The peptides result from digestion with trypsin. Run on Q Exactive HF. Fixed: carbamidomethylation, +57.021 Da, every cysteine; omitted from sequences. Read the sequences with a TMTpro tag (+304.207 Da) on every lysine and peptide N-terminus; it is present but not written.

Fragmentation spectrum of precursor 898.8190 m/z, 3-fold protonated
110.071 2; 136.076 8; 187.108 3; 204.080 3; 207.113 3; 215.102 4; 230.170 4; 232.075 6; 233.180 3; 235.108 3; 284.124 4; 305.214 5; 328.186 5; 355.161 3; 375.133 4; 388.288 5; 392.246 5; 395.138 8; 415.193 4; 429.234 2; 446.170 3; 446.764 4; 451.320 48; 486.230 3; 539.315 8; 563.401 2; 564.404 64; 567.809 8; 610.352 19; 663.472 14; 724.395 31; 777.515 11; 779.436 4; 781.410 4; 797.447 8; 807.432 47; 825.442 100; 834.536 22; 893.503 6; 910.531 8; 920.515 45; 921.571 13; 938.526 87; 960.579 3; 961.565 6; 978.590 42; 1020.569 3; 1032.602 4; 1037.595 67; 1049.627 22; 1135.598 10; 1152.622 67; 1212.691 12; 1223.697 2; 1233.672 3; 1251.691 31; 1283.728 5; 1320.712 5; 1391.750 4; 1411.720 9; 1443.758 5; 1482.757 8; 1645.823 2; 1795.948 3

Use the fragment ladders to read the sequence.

Neutral precursor mass: 2693.435 Da, from m/z 898.8190 at charge 3+.

Beginning at water plus a proton (19.018), read the y ions from the C-terminus:
y1 451.320: +432.302 = K(+304.21)
y2 564.404: +113.084 = L/I
y3 663.472: +99.068 = V
y4 777.515: +114.043 = N
y5 834.536: +57.021 = G
y6 921.571: +87.035 = S
y7 978.590: +57.019 = G
y8 1049.627: +71.037 = A
y9 1212.691: +163.064 = Y
y10 1283.728: +71.037 = A
y11 1443.758: +160.030 = C(+57.02)
Going from the last y ion to the whole peptide (MH+): 1250.68 = an unread stretch

The b series goes from the N-terminus, and its starting value is a proton (1.007):
b1 392.246: +391.239 = S with the terminal +304.21
b2 539.315: +147.069 = F
b3 610.352: +71.037 = A
b4 724.395: +114.043 = N
b5 825.442: +101.047 = T
b6 938.526: +113.084 = L/I
b7 1037.595: +99.069 = V
b8 1152.622: +115.027 = D
b9 1251.691: +99.069 = V
b10 1411.720: +160.029 = C(+57.02)
b11 1482.757: +71.037 = A
b12 1645.823: +163.066 = Y

The match is SFANTLVDVCAYAGSGNVLK (calculated mass 2693.434 Da). The masses do not tell L from I, so that choice is not read from the ladders.

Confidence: 99%
Assignments:
mz,ion
825.442,b5
938.526,b6
1037.595,b7
1152.622,b8
564.404,y2
451.320,y1
807.432,b5-H2O
920.515,b6-H2O
978.590,y7
1251.691,b9
724.395,b4
1049.627,y8
834.536,y5
610.352,b3
663.472,y3
921.571,y6
1212.691,y9
777.515,y4
1135.598,b8-NH3
1411.720,b10
797.447,a5
136.076,imm(Y)
910.531,a6
539.315,b2
395.138,internal-CAY
1482.757,b11
232.075,internal-CA
961.565,y7-NH3
328.186,internal-LVD
305.214,whole tag
1443.758,y11
1283.728,y10
392.246,b1
215.102,internal-VD
375.133,internal-DVC
1032.602,y8-NH3
204.080,internal-CA-CO
187.108,internal-VD-CO
1233.672,b9-H2O
446.170,internal-DVCA
1020.569,b7-NH3
235.108,internal-AY
207.113,internal-AY-CO
960.579,y7-H2O
1223.697,a9
1645.823,b12
429.234,internal-TLVD